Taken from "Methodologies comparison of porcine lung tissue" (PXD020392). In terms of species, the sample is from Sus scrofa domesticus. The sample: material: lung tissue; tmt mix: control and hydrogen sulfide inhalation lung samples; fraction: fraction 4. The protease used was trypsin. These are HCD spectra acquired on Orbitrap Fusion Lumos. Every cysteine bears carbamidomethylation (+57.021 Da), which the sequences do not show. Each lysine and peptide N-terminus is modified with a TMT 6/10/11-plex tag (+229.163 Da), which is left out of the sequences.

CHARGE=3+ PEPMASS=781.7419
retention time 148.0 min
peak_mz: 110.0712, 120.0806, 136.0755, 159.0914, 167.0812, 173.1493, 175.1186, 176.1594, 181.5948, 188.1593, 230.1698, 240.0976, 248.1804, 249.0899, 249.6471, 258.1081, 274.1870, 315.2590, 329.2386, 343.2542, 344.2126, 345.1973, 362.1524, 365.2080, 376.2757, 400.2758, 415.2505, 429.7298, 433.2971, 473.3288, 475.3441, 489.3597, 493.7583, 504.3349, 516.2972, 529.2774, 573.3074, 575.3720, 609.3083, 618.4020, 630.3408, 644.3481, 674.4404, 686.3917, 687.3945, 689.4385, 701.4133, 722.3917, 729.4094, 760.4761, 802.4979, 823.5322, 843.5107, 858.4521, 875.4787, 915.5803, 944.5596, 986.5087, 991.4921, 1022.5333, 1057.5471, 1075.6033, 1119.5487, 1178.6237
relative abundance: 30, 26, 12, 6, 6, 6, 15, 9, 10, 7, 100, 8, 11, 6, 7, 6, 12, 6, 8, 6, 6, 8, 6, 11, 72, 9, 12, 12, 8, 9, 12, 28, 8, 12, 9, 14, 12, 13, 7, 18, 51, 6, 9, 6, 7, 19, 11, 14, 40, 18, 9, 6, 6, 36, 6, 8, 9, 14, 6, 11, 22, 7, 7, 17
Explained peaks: imm F at 120.0806, cleaved tag at 230.1698, int(EQ-H2O) at 240.0976, int(TM[+15.9949]) at 249.0899, int(EQ) at 258.1081, b1+ at 344.2126, y1+ at 376.2757, b2+ at 415.2505, y2+ at 489.3597, b3+ at 516.2972, y3+ at 618.4020, b4+ at 630.3408, y4+ at 689.4385, a5+ at 701.4133, b5+ at 729.4094, y5+ at 760.4761, y6-CH4SO+ at 843.5107, b6+ at 858.4521, y7-CH4SO+ at 944.5596, b7+ at 986.5087, y16-H2O++ at 991.4921, b8+ at 1057.5471, y8-CH4SO+ at 1075.6033
Sequence: NATNVEQAFMTM[+15.9949]AAEIK (prob. 50%); or NATNVEQAFM[+15.9949]TMAAEIK (prob. 45%)
The doubt is over which residue is modified.
Measured neutral mass: 2342.204 Da